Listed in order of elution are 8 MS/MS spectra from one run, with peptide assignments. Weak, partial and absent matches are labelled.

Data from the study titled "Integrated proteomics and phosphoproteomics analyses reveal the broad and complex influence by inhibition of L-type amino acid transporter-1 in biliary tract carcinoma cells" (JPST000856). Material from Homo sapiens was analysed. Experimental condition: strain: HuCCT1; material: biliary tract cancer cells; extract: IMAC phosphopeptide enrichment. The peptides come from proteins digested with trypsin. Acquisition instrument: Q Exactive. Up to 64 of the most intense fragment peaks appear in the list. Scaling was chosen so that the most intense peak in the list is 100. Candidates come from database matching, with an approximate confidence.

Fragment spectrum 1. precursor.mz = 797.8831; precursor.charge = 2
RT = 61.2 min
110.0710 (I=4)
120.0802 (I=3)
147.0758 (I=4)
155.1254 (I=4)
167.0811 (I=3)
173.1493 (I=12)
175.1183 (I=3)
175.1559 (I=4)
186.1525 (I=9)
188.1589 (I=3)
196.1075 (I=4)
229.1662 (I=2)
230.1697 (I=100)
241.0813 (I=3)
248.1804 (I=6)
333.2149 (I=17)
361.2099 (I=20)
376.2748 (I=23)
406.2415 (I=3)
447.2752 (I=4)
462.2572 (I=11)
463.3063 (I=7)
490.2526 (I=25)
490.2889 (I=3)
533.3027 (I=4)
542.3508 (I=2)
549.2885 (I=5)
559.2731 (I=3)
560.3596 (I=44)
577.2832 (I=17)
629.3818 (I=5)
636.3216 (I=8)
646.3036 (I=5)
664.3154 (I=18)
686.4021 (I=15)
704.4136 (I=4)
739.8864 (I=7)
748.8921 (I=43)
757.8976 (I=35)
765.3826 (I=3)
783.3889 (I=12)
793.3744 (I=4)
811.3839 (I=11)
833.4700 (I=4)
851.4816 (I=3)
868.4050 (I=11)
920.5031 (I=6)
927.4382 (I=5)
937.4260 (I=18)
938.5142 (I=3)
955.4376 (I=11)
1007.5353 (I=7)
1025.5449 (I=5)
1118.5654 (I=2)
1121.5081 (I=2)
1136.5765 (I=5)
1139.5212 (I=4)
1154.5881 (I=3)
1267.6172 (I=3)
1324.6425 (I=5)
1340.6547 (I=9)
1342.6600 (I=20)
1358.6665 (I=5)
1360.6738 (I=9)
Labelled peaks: y1 +K(tmt) 376.2748, y2 +S 463.3063, y3 +P 560.3596, b1 +(tmt)-M 361.2099, b2 +E 490.2526, b3 +S 577.2832, b4 +S 664.3154, b5 +F 811.3839, b6 +G 868.4050, y3-18 542.3508, y4-98 629.3818, y5-98 686.4021, y6-98 833.4700, y7-98 920.5031, y8-98 1007.5353, y9-98 1136.5765, b3-18 559.2731, b4-18 646.3036, b5-18 793.3744, b7-98 937.4260, b9-98 1121.5081, a1 333.2149, a2 462.2572, a3 549.2885, a4 636.3216, a5 783.3889, prec-98^2 748.8921, F immonium 120.0802, whole tag 230.1697
First choice: (tmt)-MESSFGS(ph)PSK(tmt)
Conf.: very strong, 99%
PTMs: a TMT 6/10/11-plex tag on the N-terminus, phosphorylation on S7 and a TMT 6/10/11-plex tag on K10; Precursor error: +0.1 ppm; Intensity explained: 68%; Cleavages seen: 9 of 9; Measured neutral mass: 1593.752 Da; Stretches of unproven order: none

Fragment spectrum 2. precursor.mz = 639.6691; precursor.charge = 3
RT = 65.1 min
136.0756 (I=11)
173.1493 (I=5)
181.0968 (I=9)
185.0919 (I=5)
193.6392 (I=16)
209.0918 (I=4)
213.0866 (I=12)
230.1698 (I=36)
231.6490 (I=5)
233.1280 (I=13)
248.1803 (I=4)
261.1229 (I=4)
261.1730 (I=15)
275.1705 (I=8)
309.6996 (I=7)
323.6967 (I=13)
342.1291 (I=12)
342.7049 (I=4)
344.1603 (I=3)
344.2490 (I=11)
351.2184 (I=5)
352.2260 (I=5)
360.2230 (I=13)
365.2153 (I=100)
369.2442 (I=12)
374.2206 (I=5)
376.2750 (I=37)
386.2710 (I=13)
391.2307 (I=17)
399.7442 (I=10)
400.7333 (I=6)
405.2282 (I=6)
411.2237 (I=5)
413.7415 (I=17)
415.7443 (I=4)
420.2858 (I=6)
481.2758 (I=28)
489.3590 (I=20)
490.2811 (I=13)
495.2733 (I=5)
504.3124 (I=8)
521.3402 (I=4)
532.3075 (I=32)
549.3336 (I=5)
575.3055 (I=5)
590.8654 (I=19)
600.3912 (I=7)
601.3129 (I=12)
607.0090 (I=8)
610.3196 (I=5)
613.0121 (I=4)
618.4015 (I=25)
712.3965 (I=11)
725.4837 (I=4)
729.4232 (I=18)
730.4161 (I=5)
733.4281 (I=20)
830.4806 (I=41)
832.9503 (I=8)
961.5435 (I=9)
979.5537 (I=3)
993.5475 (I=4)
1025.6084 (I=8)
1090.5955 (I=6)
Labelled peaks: y1 +K(tmt) 376.2750, y2 +L 489.3590, y3 +E 618.4015, y4 +D 733.4281, y5 +P 830.4806, y5^2 415.7443, y6 +Y 993.5475, y7 +P 1090.5955, b1 +(tmt)-R 386.2710, b1^2 193.6392, b2 +Y 549.3336, b2^2 275.1705, b3^2 +P 323.6967, y3-18 600.3912, b2-17 532.3075, b4-98 729.4232, b4-98^2 365.2153, b5-98^2 413.7415, b6-98^2 495.2733, b8-98^2 601.3129, a2 521.3402, prec-98^3 607.0090, PD-28 internal 185.0919, PD internal 213.0866, YP-28 internal 233.1280, YP internal 261.1229, PDE internal 342.1291, Y immonium 136.0756, whole tag 230.1698
First choice: (tmt)-RYPT(ph)PYPDELK(tmt)
Conf.: very strong, 99%
PTMs: a TMT 6/10/11-plex tag on the N-terminus, phosphorylation on T4 and a TMT 6/10/11-plex tag on K11; Precursor error: +0.2 ppm; Intensity explained: 64%; Cleavages seen: 10 of 10; Measured neutral mass: 1915.985 Da; Stretches of unproven order: none

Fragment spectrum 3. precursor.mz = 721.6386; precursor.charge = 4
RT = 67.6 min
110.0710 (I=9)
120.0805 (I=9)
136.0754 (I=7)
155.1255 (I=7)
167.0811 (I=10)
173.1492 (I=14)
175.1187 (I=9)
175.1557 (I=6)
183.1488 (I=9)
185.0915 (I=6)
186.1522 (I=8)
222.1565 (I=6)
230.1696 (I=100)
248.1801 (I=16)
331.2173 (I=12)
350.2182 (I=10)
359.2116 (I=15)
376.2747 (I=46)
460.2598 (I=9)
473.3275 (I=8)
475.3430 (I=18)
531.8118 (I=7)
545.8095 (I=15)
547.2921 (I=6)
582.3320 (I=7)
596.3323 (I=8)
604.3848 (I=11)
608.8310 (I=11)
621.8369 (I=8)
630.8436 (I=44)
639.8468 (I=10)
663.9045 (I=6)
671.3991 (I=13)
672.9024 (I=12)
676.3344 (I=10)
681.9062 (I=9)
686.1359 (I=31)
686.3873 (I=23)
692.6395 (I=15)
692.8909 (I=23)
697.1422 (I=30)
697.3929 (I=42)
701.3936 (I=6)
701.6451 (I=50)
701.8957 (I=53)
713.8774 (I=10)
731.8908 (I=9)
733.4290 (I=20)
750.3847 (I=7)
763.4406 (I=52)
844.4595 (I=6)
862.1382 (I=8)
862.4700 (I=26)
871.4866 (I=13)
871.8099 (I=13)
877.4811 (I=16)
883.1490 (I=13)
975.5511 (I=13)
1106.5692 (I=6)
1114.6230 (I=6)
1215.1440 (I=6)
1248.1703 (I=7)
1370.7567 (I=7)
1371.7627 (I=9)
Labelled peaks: y1 +K(tmt) 376.2747, y2 +V 475.3430, y3 +E 604.3848, y4 +E 733.4290, y5 +E 862.4700, y6 +I 975.5511, y9^2 +PIR 671.3991, y11^2 +PS 763.4406, b1 +(tmt)-E 359.2116, b2 +T 460.2598, b3 +S 547.2921, b4 +E 676.3344, b6^2 +GK(tmt) 545.8095, b7^2 +T 596.3323, y5-18 844.4595, y7-17 1114.6230, b8-98^2 630.8436, a1 331.2173, prec-98^4 697.1422, whole tag 230.1696, prec-98^4 M+1 697.3929
First choice: (tmt)-ETSEGK(tmt)TS(ph)PSPIRIEEEVK(tmt)
Conf.: strong, 95%
PTMs: a TMT 6/10/11-plex tag on the N-terminus, a TMT 6/10/11-plex tag on K6, phosphorylation on S8 and a TMT 6/10/11-plex tag on K19; Precursor error: +0.2 ppm; Intensity explained: 49%; Cleavages seen: 14 of 18; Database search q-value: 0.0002; Measured neutral mass: 2882.525 Da; Stretches of unproven order: G5-K6, P9-S10, P11-R13

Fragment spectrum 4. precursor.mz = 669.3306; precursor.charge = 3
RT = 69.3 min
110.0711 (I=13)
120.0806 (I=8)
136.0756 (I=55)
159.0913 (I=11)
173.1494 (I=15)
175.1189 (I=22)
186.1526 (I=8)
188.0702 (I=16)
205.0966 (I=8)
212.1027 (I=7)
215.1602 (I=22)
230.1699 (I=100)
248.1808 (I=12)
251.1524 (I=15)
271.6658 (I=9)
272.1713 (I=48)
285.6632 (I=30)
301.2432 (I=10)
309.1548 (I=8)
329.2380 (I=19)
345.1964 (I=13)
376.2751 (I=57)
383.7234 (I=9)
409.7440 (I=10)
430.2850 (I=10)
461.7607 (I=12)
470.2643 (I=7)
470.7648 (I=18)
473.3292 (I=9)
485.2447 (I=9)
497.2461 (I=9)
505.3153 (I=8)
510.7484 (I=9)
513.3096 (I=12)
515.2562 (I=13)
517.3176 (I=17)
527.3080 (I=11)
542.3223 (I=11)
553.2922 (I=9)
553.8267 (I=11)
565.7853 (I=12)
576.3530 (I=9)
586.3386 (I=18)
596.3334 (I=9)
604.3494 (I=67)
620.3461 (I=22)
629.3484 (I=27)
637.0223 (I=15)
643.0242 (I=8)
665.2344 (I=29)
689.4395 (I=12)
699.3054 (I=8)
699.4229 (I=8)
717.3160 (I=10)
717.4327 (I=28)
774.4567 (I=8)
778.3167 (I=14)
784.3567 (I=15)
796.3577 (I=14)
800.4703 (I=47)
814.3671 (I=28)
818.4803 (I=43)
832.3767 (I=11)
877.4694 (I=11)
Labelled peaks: y1 +R 175.1189, y2 +P 272.1713, b1 +(tmt)-V 329.2380, b2 +T 430.2850, b3 +S 517.3176, b4 +S 604.3494, b5 +I 717.4327, b6 +T 818.4803, y5-98 515.2562, y7-98 717.3160, y8-98 814.3671, b4-18 586.3386, b5-18 699.4229, b6-18 800.4703, a1 301.2432, a4 576.3530, a5 689.4395, Y immonium 136.0756, whole tag 230.1699
First choice: (tmt)-VTSSITIYPSDSSS(ph)PR
Conf.: moderate, 70%
Alternative assignments: (tmt)-VTSSITIYPSDS(ph)SSPR (very weak, 15%); (tmt)-VTSSITIYPSDSS(ph)SPR (very weak, 10%)
Measured neutral mass: 2004.970 Da

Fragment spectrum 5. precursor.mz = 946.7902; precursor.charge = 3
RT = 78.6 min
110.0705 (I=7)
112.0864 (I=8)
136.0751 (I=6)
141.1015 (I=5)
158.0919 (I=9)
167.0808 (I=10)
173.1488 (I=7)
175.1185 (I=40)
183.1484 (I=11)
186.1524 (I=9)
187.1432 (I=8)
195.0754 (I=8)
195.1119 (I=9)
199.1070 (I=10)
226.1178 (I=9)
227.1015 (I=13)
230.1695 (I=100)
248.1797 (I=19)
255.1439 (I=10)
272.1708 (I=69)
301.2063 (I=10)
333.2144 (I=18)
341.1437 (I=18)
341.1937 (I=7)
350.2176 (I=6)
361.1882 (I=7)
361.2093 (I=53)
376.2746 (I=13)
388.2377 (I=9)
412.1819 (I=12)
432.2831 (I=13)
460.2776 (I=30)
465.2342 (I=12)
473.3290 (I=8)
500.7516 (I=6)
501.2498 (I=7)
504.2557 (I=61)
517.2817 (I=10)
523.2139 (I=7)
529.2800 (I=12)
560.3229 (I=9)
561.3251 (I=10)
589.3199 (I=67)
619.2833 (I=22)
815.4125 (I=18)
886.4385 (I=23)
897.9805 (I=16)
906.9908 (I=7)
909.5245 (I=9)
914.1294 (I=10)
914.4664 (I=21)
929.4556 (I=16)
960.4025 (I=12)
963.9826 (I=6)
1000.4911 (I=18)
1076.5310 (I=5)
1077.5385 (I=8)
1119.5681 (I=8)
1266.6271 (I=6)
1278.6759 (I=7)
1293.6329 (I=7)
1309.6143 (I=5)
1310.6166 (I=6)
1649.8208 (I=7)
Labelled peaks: y1 +R 175.1185, y2 +P 272.1708, b1 +(tmt)-M 361.2093, b2 +V 460.2776, b3 +E 589.3199, b5 +PE 815.4125, b6 +N 929.4556, b7 +A 1000.4911, y1-17 158.0919, y2-17 255.1439, y3-98 341.1937, y4-98 504.2557, y5-98 619.2833, y8-98 960.4025, y19-98^2 1076.5310, a1 333.2144, a2 432.2831, a3 561.3251, prec-98^3 914.1294, TP internal 199.1070, EP internal 227.1015, PEN internal 341.1437, PENA internal 412.1819, R-17 immonium 112.0864, Y immonium 136.0751, whole tag 230.1695, prec-98^3 M+1 914.4664
First choice: (tmt)-MVEPENAVTITPLRPEDDYS(ph)PR
Conf.: very strong, 99%
PTMs: a TMT 6/10/11-plex tag on the N-terminus and phosphorylation on S20; Precursor error: -0.8 ppm; Intensity explained: 67%; Cleavages seen: 8 of 21; Measured neutral mass: 2837.349 Da; Stretches of unproven order: P4-E5, V8-S20

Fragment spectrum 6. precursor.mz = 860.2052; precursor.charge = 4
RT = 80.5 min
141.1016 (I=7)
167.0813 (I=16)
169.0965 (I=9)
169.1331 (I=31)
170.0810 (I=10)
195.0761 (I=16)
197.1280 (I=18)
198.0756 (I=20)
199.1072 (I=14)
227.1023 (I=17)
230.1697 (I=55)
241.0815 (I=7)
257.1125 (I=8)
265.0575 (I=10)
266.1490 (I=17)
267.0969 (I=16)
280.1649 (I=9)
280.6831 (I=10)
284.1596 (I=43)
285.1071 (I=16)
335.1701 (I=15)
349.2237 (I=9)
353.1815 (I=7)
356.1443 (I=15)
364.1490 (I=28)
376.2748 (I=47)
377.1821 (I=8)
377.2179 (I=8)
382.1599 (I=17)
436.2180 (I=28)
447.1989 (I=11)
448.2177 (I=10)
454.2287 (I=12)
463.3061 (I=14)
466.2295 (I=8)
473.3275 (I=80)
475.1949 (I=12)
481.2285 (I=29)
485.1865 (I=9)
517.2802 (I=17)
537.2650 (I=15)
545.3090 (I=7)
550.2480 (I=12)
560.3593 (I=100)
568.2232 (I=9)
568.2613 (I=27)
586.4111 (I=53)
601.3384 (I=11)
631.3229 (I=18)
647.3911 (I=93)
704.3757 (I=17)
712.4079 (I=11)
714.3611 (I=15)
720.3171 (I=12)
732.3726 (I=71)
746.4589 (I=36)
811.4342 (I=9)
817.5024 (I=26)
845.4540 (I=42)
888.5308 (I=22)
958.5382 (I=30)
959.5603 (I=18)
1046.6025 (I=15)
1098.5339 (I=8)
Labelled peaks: y1 +K(tmt) 376.2748, y3 +PL 586.4111, b3 +(tmt)-SAE 517.2802, b4 +N 631.3229, b5 +T 732.3726, b6 +I 845.4540, b7 +L 958.5382, b5-18 714.3611, a5 704.3757, PEE internal 356.1443, PEEE internal 485.1865, whole tag 230.1697
First choice: (tmt)-SAENTILPEEET(ph)VVQNTSAGK(tmt)DPLK(tmt)
Conf.: very weak, 35%
Alternative assignments: (tmt)-SAENTILPEEETVVQNT(ph)SAGK(tmt)DPLK(tmt) (very weak, 30%); (tmt)-SAENTILPEEETVVQNTS(ph)AGK(tmt)DPLK(tmt) (very weak, 25%)
Measured neutral mass: 3436.792 Da

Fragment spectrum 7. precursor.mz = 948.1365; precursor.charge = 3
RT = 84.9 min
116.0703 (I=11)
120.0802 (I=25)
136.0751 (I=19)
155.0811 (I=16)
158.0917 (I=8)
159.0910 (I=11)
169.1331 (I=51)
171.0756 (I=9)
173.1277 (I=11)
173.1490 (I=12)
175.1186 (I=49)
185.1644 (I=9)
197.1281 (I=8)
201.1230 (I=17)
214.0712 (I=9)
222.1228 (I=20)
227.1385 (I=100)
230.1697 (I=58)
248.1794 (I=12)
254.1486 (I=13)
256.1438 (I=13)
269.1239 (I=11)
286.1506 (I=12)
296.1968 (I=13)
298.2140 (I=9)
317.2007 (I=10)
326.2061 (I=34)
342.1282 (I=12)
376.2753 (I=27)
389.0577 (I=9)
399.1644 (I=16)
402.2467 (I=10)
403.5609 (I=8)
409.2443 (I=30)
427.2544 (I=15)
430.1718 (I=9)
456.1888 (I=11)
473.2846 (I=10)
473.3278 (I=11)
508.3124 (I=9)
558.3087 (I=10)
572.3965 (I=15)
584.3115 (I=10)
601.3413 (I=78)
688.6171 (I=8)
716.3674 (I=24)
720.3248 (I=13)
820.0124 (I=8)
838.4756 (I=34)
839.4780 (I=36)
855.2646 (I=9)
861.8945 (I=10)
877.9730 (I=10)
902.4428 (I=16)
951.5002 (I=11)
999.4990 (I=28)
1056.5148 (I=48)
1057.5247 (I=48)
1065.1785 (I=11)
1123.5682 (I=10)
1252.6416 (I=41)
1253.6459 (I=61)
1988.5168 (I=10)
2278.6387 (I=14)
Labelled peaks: y1 +R 175.1186, y3 +VQ 402.2467, y4 +A 473.2846, y5 +Q 601.3413, y6 +D 716.3674, y7 +W 902.4428, y8 +P 999.4990, y9 +G 1056.5148, y11 +PV 1252.6416, b2 +(ac)-AL 227.1385, b3 +V 326.2061, b4 +T 427.2544, y1-17 158.0917, y2-17 286.1506, y5-17 584.3115, b4-18 409.2443, b5-18 508.3124, b8-98 838.4756, a3 298.2140, PG internal 155.0811, PV-28 internal 169.1331, VT-28 internal 173.1277, PV internal 197.1281, VT internal 201.1230, PVG internal 254.1486, PWD internal 399.1644, WDQ internal 430.1718, GPWD internal 456.1888, W immonium 159.0910, b8-98 M+1 839.4780, y9 M+1 1057.5247, y11 M+1 1253.6459
First choice: (ac)-ALVTVSRS(ph)PPGSGASTPVGPWDQAVQR
Conf.: moderate, 75%
Alternative assignments: (ac)-ALVTVS(ph)RSPPGSGASTPVGPWDQAVQR (very weak, 10%); (ac)-ALVTVSRSPPGSGAST(ph)PVGPWDQAVQR (very weak, 10%)
Measured neutral mass: 2841.388 Da

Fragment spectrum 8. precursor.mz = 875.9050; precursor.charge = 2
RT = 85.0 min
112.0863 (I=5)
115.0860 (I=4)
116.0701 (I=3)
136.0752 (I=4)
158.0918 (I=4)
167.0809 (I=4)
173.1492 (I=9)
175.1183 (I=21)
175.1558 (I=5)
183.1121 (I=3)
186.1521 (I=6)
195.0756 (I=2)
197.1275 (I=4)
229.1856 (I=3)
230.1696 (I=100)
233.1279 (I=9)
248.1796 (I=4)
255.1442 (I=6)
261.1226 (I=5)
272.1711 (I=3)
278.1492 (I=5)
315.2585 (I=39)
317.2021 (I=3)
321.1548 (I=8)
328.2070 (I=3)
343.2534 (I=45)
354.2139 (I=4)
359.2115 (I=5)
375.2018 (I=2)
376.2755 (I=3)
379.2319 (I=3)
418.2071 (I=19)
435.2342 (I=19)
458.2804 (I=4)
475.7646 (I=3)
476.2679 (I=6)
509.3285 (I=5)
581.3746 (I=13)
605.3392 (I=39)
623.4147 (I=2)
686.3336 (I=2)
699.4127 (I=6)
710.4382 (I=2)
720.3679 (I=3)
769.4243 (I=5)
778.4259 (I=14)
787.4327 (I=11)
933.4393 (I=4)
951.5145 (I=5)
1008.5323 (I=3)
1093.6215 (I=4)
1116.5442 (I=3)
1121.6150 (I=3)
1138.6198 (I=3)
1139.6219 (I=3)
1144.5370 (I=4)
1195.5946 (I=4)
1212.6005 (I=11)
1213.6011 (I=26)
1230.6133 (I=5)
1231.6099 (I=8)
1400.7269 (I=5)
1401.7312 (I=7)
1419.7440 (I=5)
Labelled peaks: y1 +R 175.1183, y3 +PY 435.2342, y5 +GI 605.3392, y6 +D 720.3679, b1 +(tmt)-L 343.2534, y1-17 158.0918, y2-17 321.1548, y3-17 418.2071, y9-98 933.4393, b3-98 509.3285, a1 315.2585, R-17 immonium 112.0863, Y immonium 136.0752, whole tag 230.1696
First choice: (tmt)-LPS(ph)LS(ph)GSDGIPYR
Conf.: moderate, 65%
Alternative assignments: (tmt)-LPS(ph)LSGS(ph)DGIPYR (very weak, 35%)
Measured neutral mass: 1749.795 Da